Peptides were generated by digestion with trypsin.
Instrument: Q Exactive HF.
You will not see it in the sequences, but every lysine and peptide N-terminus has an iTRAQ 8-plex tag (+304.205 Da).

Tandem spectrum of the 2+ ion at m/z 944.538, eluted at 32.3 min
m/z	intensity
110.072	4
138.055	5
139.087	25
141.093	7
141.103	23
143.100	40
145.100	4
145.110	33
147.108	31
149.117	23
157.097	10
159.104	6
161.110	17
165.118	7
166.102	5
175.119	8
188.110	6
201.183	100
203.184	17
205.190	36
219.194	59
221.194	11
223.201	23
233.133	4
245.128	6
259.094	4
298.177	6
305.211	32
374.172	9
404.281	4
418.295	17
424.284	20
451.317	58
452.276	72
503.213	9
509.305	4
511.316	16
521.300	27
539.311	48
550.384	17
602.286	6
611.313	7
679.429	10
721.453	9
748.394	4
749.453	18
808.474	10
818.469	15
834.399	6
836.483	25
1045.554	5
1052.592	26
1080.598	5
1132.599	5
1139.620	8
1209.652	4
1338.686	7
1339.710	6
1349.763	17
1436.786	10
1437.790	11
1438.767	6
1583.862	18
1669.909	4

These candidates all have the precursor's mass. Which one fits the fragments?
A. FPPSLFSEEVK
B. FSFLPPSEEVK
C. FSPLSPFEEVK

Pick C, FSPLSPFEEVK.

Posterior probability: 99%
Annotation: 298.18 int(SPL), 305.21 cleaved tag, 374.17 int(PFE), 424.28 a1, 451.32 y1, 452.28 b1, 503.21 int(PFEE), 511.32 a2, 521.30 b2-H2O, 539.31 b2, 550.38 y2, 679.43 y3, 721.45 a4, 749.45 b4, 808.47 y4, 818.47 b5-H2O, 836.48 b5, 1052.59 y6, 1080.60 b7, 1139.62 y7, 1209.65 b8, 1338.69 b9, 1349.76 y9, 1436.79 y10, 1437.79 y10 iso1